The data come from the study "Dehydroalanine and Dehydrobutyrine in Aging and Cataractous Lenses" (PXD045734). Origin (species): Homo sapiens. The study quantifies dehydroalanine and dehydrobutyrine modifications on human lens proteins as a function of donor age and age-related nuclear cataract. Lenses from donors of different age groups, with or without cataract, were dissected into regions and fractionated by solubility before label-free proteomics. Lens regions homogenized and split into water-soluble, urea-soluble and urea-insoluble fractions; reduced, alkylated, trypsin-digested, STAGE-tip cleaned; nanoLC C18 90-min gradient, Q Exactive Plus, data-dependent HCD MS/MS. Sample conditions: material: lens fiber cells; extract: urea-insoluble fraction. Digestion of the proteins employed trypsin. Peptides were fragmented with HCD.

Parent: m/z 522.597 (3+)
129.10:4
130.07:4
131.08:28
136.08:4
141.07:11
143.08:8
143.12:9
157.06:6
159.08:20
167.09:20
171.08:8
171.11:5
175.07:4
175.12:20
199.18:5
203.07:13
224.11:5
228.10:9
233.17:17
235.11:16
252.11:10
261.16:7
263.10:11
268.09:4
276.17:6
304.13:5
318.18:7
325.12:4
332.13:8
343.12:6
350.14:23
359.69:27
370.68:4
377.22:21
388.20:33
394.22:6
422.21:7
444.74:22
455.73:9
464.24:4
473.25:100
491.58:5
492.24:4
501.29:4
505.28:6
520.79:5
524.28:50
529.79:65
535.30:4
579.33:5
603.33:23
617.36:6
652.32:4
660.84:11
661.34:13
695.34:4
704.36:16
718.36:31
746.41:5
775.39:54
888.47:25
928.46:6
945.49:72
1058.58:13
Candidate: GTSDFLGLGH[Carbamidomethyl]FTTR
Posterior probability: 90%
Formula: C69H104N20O22
Bonds covered: 12 of 13
Source protein: Lactase-like protein (LCTL, Q6UWM7)
Residues: 334-347
Protein's organism: Homo sapiens
Neutral mass: 1564.769 Da
Residues the ladder does not order: G1-T2
Peak identities: 175.12 is y(1); 276.17 is y(2); 377.22 is y(3); 524.28 is y(4); 718.36 is y(5); 359.69 is y(5) 2+; 775.39 is y(6); 388.20 is y(6) 2+; 888.47 is y(7); 444.74 is y(7) 2+; 945.49 is y(8); 473.25 is y(8) 2+; 1058.58 is y(9); 529.79 is y(9) 2+; 603.33 is y(10) 2+; 660.84 is y(11) 2+; 704.36 is y(12) 2+; 159.08 is b(2); 928.46 is y(8)-NH3; 464.24 is y(8)-H2O 2+; 520.79 is y(9)-H2O 2+; 652.32 is y(11)-NH3 2+; 141.07 is b(2)-H2O; 228.10 is b(3)-H2O; 343.12 is b(4)-H2O; 131.08 is a(2); 143.12 is internal LG-CO; 171.11 is internal LG; 175.07 is internal SD-CO; 203.07 is internal SD; 224.11 is internal GH[Carbamidomethyl]-CO; 233.17 is internal FL-CO; 235.11 is internal DF-CO; 252.11 is internal GH[Carbamidomethyl]; 261.16 is internal FL; 263.10 is internal DF; 318.18 is internal FLG; 332.13 is internal SDF-H2O; 350.14 is internal SDF; 422.21 is internal GLGH[Carbamidomethyl]; 661.34 is y(11) 2+ 13C